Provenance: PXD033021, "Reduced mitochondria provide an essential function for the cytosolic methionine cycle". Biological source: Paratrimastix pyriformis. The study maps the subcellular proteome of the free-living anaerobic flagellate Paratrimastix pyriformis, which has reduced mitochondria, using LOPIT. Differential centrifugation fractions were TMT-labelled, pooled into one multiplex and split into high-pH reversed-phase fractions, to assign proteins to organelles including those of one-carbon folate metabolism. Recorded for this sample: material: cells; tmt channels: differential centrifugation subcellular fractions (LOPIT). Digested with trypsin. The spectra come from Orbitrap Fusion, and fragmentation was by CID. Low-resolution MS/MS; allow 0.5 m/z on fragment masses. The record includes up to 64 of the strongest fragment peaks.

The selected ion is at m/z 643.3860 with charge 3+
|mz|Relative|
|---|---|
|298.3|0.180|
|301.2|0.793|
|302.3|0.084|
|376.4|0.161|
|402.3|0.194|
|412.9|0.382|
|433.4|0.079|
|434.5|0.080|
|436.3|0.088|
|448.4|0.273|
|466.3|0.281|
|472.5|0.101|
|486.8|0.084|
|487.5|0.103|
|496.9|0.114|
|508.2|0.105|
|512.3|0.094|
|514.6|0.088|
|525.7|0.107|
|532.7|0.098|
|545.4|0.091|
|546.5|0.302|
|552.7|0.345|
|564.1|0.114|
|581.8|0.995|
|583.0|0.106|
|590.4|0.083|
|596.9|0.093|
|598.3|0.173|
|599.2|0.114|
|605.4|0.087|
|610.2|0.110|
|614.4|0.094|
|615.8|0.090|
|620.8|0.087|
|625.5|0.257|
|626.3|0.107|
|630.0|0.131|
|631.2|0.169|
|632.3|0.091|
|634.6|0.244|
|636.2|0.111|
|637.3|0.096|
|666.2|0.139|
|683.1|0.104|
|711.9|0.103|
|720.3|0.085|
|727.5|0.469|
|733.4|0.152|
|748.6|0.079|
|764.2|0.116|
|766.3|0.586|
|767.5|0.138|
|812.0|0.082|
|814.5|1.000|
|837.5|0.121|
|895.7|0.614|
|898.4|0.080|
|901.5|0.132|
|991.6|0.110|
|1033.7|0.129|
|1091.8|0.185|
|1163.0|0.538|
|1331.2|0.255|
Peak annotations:
y3+: 301.2
y4+: 402.3
b6++: 412.9
b9++: 546.5
b10++: 581.8
y6+: 598.3
b4+: 614.4
b12++: 666.2
b5+: 727.5
y8-H2O+: 748.6
b14++: 764.2
y8+: 766.3
y8+ iso1: 767.5
b15++: 814.5
y9+: 837.5
b7+: 895.7
b17++: 898.4
y11+: 1033.7
b9+: 1091.8
Sequences that fit:
- (+229.16)-LTLGLPAPVAPAPVTPAN (confidence 90%)
Bonds covered: 10 of 17 | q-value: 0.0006 | Stretches of unproven order: L1-G4, P8-V9, P11-A12, P13-V14, P16-A17